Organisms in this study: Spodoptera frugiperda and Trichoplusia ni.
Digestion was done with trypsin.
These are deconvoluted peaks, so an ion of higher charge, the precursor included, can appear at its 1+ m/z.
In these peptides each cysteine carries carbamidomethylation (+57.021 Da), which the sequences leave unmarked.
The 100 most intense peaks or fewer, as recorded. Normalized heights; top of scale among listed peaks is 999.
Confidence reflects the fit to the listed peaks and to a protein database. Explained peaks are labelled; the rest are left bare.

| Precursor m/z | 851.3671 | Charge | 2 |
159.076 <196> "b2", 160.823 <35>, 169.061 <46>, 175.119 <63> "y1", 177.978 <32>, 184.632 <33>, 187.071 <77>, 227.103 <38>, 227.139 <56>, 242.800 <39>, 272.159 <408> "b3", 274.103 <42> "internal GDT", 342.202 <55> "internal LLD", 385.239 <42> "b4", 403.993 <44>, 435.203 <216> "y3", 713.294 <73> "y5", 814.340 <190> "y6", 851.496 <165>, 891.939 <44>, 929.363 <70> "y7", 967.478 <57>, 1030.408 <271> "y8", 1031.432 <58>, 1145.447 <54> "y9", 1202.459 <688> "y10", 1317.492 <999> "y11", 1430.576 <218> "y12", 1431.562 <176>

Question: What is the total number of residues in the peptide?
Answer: Residues: 15.

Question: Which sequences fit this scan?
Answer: SALLDGDTDTYDMER
Conf.: 99%